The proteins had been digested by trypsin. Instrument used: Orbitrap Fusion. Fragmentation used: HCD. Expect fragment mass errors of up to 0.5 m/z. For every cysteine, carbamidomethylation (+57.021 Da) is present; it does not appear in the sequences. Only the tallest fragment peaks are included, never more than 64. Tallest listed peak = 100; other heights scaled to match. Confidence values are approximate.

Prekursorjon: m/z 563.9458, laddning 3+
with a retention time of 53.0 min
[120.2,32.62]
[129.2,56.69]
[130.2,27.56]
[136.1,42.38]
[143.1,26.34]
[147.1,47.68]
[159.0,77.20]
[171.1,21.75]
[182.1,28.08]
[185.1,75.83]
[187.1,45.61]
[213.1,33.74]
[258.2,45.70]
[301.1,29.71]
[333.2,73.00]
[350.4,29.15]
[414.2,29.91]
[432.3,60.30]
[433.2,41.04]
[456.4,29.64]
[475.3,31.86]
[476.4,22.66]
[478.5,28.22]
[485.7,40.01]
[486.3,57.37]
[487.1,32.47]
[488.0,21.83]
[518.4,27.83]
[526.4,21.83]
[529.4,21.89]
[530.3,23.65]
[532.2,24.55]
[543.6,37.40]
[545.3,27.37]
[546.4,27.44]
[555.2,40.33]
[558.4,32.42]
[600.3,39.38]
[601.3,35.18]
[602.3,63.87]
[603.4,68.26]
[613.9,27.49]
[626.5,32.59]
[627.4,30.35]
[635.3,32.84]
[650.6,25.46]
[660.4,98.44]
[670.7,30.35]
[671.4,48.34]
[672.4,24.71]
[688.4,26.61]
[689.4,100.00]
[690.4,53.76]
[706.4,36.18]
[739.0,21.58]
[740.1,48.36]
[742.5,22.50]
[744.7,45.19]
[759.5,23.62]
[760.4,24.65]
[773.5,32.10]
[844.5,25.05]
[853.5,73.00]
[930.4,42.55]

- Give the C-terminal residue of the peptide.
  Lysine, i.e. K.

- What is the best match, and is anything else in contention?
  GEYHIAGSDASGIVWK (prob. 0.99)

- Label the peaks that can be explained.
  y1 147.1
y2 333.2
y3 432.3
y4 545.3
y6 689.4
y7 760.4
b2 187.1
b5 600.3
b9 930.4
y1-H2O 129.2
y3-H2O 414.2
y7-H2O 742.5
y5 or y12²⁺ 602.3
imm. Y 136.1
imm. W 159.0
y6+i 690.4